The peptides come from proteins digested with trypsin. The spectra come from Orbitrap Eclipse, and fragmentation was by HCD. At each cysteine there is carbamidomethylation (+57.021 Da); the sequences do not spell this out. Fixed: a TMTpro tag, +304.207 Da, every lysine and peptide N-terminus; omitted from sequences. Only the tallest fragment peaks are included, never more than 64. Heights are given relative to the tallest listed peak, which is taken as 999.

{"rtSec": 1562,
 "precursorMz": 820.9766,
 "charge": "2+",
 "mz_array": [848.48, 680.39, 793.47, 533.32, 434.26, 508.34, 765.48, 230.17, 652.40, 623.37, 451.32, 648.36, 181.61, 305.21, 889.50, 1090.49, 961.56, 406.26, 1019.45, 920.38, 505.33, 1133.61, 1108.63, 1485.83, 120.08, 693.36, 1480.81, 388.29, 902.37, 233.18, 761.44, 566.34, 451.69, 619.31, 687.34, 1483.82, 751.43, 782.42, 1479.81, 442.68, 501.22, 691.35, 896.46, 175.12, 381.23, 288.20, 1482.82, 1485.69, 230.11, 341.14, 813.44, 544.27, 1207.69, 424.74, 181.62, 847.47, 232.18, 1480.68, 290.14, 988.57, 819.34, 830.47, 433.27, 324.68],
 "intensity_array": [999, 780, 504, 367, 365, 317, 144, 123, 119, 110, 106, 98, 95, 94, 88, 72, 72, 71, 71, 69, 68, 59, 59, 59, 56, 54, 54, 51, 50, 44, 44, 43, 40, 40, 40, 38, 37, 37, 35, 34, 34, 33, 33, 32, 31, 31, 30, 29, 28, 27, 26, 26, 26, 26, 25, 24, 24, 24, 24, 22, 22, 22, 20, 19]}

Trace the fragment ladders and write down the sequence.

The precursor ion at m/z 820.9766 carries charge 2+, so its neutral mass is 1639.939 Da.

The y series is read from the C-terminus and starts from water plus a proton (19.018):
y1 451.32: +432.30 = K(+304.21)
y2 508.34: +57.02 = G
y3 623.37: +115.03 = D
y4 751.43: +128.06 = Q
y5 848.48: +97.05 = P
y6 961.56: +113.08 = L/I
y7 1108.63: +147.07 = F
y8 1207.69: +99.06 = V
From the last y ion up to MH+: 433.26 = E with the terminal +304.21

Beginning at a proton (1.007), read the b ions from the N-terminus:
b1 434.26: +433.25 = E with the terminal +304.21
b2 533.32: +99.06 = V
b3 680.39: +147.07 = F
b4 793.47: +113.08 = L/I
b(n) 1133.61: +340.14 = an open gap
Delta mass, final b ion to full peptide (MH+ minus water): 489.33 = possibly G + K(+304.21) (order not shown)

Peptide matched to the spectrum: EVFIPQDGK, computed mass 1639.943 Da. Telling L from I takes more than these masses.

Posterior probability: 0.99
Ions assigned: imm F = 120.08; tag ion = 305.21; int PQD = 341.14; a1 = 406.26; y5++ = 424.74; b1 = 434.26; y1 = 451.32; a2 = 505.33; y2 = 508.34; b2 = 533.32; y3 = 623.37; a3 = 652.40; b3 = 680.39; y4 = 751.43; a4 = 765.48; b4 = 793.47; y5-H2O = 830.47; y5 = 848.48; y6 = 961.56; y7 = 1108.63; b7 = 1133.61; y8 = 1207.69